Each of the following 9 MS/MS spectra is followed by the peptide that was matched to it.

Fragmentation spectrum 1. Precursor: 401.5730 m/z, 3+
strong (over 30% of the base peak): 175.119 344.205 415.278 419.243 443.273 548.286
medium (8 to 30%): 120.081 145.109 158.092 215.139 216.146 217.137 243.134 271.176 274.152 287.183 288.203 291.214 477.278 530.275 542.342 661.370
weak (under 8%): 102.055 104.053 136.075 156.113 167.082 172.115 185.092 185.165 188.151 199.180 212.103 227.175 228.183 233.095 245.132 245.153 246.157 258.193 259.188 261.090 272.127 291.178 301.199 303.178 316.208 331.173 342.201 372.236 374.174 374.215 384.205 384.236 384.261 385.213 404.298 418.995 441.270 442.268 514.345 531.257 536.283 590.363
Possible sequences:
1) [iTRAQ4plex]-AAGVVLEMIR (almost certain, 99%)
Chemical formula: C50[13C]3H95N14[15N]O14S; Cleavages seen: 9 of 9; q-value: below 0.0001
Annotated peaks: [(102.055, "immonium E"), (104.053, "immonium M"), (145.109, "tag ion"), (158.092, "y1-17"), (175.119, "y1"), (188.151, "a1"), (215.139, "internal LE-28"), (216.146, "b1"), (217.137, "internal MI-28"), (233.095, "internal EM-28"), (243.134, "internal LE"), (245.132, "internal MI"), (259.188, "a2"), (261.090, "internal EM"), (271.176, "y2-17"), (287.183, "b2"), (288.203, "y2"), (316.208, "a3"), (342.201, "internal VLE"), (344.205, "b3"), (374.174, "internal LEM"), (415.278, "a4"), (419.243, "y3"), (441.270, "internal VVLE"), (443.273, "b4"), (514.345, "a5"), (530.275, "y4-18"), (531.257, "y4-17"), (542.342, "b5"), (548.286, "y4"), (661.370, "y5")]

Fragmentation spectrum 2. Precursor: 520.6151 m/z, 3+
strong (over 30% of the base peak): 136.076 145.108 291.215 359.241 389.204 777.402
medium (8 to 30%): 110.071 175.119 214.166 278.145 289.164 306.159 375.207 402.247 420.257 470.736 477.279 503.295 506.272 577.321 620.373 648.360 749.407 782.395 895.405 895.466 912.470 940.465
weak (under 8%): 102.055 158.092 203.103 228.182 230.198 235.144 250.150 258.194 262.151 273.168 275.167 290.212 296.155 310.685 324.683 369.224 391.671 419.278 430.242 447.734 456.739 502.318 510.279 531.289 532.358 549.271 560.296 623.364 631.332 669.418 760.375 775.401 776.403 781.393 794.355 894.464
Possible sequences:
1) [iTRAQ4plex]-RFEAEYVTEK[iTRAQ4plex] (almost certain, 99%)
Chemical formula: C65[13C]6H110N16[15N]2O21; Cleavages seen: 6 of 9; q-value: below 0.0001
Annotated peaks: [(102.055, "immonium E"), (136.076, "immonium Y"), (145.108, "tag ion"), (289.164, "b3^2+"), (291.215, "y1"), (324.683, "b4^2+"), (389.204, "b5^2+"), (402.247, "y2-18"), (420.257, "y2"), (447.734, "y6-18^2+"), (456.739, "y6^2+"), (470.736, "b6^2+"), (503.295, "y3-18"), (560.296, "b3-17"), (577.321, "b3"), (620.373, "y4"), (631.332, "b4-17"), (648.360, "b4"), (749.407, "a5"), (760.375, "b5-17"), (777.402, "b5"), (894.464, "y6-18"), (912.470, "a6"), (940.465, "b6")]

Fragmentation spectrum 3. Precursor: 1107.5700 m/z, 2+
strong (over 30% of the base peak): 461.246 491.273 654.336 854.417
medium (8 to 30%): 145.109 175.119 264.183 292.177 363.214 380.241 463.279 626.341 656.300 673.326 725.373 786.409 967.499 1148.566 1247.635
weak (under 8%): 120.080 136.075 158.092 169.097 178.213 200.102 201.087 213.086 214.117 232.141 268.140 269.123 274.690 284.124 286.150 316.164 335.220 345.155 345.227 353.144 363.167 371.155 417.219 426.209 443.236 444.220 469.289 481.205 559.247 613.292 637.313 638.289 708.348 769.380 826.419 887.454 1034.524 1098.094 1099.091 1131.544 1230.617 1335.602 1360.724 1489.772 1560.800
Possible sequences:
1) [iTRAQ4plex]-FAQYAEIVNFTLPDGTQR (almost certain, 99%)
Chemical formula: C98[13C]3H152N25[15N]O30; Cleavages seen: 14 of 17; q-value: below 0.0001
Annotated peaks: [(120.080, "immonium F"), (136.075, "immonium Y"), (145.109, "tag ion"), (158.092, "y1-17"), (175.119, "y1"), (200.102, "internal AQ"), (201.087, "internal AE"), (213.086, "internal PD"), (214.117, "internal VN"), (264.183, "a1"), (286.150, "y2-17"), (292.177, "b1"), (335.220, "a2"), (363.167, "internal AQY"), (363.214, "b2"), (371.155, "internal PDGT"), (443.236, "y4-18"), (444.220, "y4-17"), (461.246, "y4"), (463.279, "a3"), (491.273, "b3"), (559.247, "y5-17"), (626.341, "a4"), (637.313, "b4-17"), (654.336, "b4"), (656.300, "y6-17"), (673.326, "y6"), (708.348, "b5-17"), (725.373, "b5"), (769.380, "y7-17"), (786.409, "y7"), (826.419, "a6"), (854.417, "b6"), (887.454, "y8"), (967.499, "b7"), (1034.524, "y9"), (1131.544, "y10-17"), (1148.566, "y10"), (1230.617, "y11-17"), (1247.635, "y11"), (1360.724, "y12"), (1489.772, "y13"), (1560.800, "y14")]

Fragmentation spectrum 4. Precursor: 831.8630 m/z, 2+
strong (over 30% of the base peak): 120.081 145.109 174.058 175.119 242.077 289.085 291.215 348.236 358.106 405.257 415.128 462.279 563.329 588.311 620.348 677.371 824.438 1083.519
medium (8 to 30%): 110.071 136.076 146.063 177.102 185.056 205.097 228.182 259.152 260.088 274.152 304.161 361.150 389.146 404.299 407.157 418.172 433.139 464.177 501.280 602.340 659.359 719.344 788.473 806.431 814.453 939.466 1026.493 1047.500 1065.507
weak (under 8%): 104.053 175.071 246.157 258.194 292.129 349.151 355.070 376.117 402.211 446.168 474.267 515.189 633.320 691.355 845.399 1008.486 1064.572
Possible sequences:
1) [Acetyl]-MDSGFGSDFGGTGGGK[iTRAQ4plex] (almost certain, 99%)
Chemical formula: C67[13C]3H103N18[15N]O26S; Cleavages seen: 15 of 15; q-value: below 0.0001
Annotated peaks: [(104.053, "immonium M"), (120.081, "immonium F"), (145.109, "tag ion"), (146.063, "a1"), (174.058, "b1"), (177.102, "internal GF-28"), (205.097, "internal GF"), (242.077, "internal DSG-18"), (260.088, "internal DSG"), (289.085, "b2"), (291.215, "y1"), (292.129, "internal SGF"), (348.236, "y2"), (349.151, "internal SGFG"), (358.106, "b3-18"), (376.117, "b3"), (405.257, "y3"), (407.157, "internal DSGF"), (415.128, "b4-18"), (433.139, "b4"), (462.279, "y4"), (563.329, "y5"), (602.340, "y6-18"), (620.348, "y6"), (659.359, "y7-18"), (677.371, "y7"), (806.431, "y8-18"), (824.438, "y8"), (939.466, "y9"), (1008.486, "y10-18"), (1026.493, "y10"), (1065.507, "y11-18"), (1083.519, "y11")]

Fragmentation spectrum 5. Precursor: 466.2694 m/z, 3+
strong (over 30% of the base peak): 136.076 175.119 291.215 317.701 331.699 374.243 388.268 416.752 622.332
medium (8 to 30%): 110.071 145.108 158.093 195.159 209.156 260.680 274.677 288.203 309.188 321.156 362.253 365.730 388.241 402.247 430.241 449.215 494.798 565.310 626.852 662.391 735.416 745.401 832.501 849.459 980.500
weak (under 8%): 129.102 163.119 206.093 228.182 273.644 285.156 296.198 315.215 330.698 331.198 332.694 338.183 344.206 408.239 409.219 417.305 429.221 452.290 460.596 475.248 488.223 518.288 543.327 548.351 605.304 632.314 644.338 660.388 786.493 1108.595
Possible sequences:
1) [iTRAQ4plex]-K[iTRAQ4plex]MNLGVGAYR (almost certain, 99%)
Chemical formula: C56[13C]6H105N17[15N]2O15S; Cleavages seen: 8 of 9; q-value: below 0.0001
Annotated peaks: [(136.076, "immonium Y"), (145.108, "tag ion"), (158.093, "y1-17"), (175.119, "y1"), (209.156, "b1^2+"), (274.677, "b2^2+"), (285.156, "internal NLG"), (321.156, "y2-17"), (331.699, "b3^2+"), (338.183, "y2"), (388.241, "b4^2+"), (408.239, "b5-17^2+"), (409.219, "y3"), (416.752, "b5^2+"), (417.305, "b1"), (449.215, "y4-17"), (460.596, "parent-17^3+"), (494.798, "b7^2+"), (548.351, "b2"), (565.310, "y5"), (605.304, "y6-17"), (622.332, "y6"), (662.391, "b3"), (735.416, "y7"), (832.501, "b5"), (849.459, "y8"), (980.500, "y9")]

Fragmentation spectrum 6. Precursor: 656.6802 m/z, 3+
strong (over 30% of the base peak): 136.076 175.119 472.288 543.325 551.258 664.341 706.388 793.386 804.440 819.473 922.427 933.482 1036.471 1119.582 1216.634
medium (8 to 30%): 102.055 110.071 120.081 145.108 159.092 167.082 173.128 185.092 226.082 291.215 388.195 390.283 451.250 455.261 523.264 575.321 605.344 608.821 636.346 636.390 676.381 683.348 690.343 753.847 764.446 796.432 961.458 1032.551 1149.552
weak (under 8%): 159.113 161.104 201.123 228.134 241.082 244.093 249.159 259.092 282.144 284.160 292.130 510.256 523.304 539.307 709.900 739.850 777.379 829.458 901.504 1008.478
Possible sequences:
1) [iTRAQ4plex]-ENYLEENLLYAPSLR (almost certain, 99%)
Chemical formula: C86[13C]3H138N21[15N]O28; Cleavages seen: 11 of 14; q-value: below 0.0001
Annotated peaks: [(102.055, "immonium E"), (136.076, "immonium Y"), (145.108, "tag ion"), (167.082, "internal PS-18"), (173.128, "internal SL-28"), (175.119, "y1"), (185.092, "internal PS"), (201.123, "internal SL"), (226.082, "internal EN-18"), (228.134, "y4-17^2+"), (241.082, "internal EE-18"), (244.093, "internal EN"), (259.092, "internal EE"), (388.195, "b2"), (455.261, "y4-17"), (472.288, "y4"), (523.264, "a3"), (543.325, "y5"), (551.258, "b3"), (636.346, "a4"), (664.341, "b4"), (706.388, "y6"), (793.386, "b5"), (819.473, "y7"), (922.427, "b6"), (1008.478, "a7"), (1036.471, "b7"), (1149.552, "b8")]

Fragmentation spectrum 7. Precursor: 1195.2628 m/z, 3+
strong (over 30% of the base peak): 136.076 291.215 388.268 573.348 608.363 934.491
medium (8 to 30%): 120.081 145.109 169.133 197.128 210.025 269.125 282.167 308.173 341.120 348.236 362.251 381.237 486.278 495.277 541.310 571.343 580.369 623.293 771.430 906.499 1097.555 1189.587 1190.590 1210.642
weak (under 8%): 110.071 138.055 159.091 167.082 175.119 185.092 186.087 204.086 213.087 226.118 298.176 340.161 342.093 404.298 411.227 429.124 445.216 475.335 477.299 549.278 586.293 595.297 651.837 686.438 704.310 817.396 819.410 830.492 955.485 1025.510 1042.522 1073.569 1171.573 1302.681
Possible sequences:
1) [iTRAQ4plex]-HVNIYYYLEDDSMSVIEPVVENSGIPQGK[iTRAQ4plex] (almost certain, 99%)
Chemical formula: C155[13C]6H247N37[15N]2O51S; Cleavages seen: 14 of 28; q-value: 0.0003
Annotated peaks: [(110.071, "immonium H"), (136.076, "immonium Y"), (145.109, "tag ion"), (169.133, "internal PV-28"), (186.087, "internal QG"), (197.128, "internal PV"), (226.118, "internal PQ"), (282.167, "b1"), (291.215, "y1"), (348.236, "y2"), (381.237, "b2"), (495.277, "b3"), (549.278, "b7^2+"), (573.348, "y4"), (580.369, "a4"), (608.363, "b4"), (686.438, "y5"), (771.430, "b5"), (830.492, "y7"), (906.499, "a6"), (934.491, "b6"), (1073.569, "y9"), (1097.555, "b7"), (1189.587, "parent-17^3+"), (1210.642, "b8")]

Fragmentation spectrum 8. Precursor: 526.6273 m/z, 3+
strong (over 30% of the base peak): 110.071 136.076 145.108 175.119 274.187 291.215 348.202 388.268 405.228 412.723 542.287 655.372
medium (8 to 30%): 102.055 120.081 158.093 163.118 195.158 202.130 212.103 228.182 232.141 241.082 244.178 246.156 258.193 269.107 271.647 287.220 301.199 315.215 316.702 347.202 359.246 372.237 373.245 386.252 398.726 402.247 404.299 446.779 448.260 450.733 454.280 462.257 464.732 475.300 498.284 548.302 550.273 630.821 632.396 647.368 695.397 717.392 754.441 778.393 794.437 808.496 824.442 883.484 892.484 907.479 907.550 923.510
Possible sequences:
1) [iTRAQ4plex]-K[iTRAQ4plex]YDEVLHMVR (almost certain, 99%)
Chemical formula: C65[13C]6H116N18[15N]2O18S; Cleavages seen: 7 of 9; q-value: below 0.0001
Annotated peaks: [(102.055, "immonium E"), (110.071, "immonium H"), (136.076, "immonium Y"), (145.108, "tag ion"), (158.093, "y1-17"), (175.119, "y1"), (269.107, "internal HM"), (271.647, "y4^2+"), (274.187, "y2"), (348.202, "b3^2+"), (405.228, "y3"), (412.723, "b4^2+"), (462.257, "b5^2+"), (542.287, "y4"), (655.372, "y5"), (695.397, "b3"), (754.441, "y6"), (824.442, "b4"), (883.484, "y7"), (923.510, "b5")]

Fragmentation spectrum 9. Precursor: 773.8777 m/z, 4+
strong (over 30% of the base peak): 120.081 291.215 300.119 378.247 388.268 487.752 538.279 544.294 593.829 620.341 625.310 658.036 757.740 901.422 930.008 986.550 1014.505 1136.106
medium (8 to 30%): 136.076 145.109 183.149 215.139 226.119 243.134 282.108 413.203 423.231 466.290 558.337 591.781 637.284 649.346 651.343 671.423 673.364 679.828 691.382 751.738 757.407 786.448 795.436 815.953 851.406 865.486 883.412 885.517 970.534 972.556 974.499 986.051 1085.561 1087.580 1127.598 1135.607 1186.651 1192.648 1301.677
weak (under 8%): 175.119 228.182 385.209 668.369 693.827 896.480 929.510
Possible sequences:
1) [iTRAQ4plex]-AIHMALDC[Carbamidomethyl]C[Carbamidomethyl]GIAGPLEQFISDTC[Carbamidomethyl]PK[iTRAQ4plex] (highly likely, 90%)
Chemical formula: C127[13C]6H214N34[15N]2O40S4; Cleavages seen: 9 of 24; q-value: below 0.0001
Annotated peaks: [(120.081, "immonium F"), (145.109, "tag ion"), (291.215, "y1"), (388.268, "y2"), (466.290, "b3"), (637.284, "b10^2+"), (649.346, "y4"), (668.369, "b5"), (693.827, "b11^2+"), (851.406, "y6"), (896.480, "b7")]

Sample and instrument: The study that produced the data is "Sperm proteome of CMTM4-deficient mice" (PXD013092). The sample material stems from Mus musculus. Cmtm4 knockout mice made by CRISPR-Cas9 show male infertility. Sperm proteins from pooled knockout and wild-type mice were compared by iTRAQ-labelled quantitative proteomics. Experimental condition: material: sperm; itraq mix: Cmtm4 knockout and wild type. Proteins were subjected to digestion with trypsin. Spectra from Q Exactive.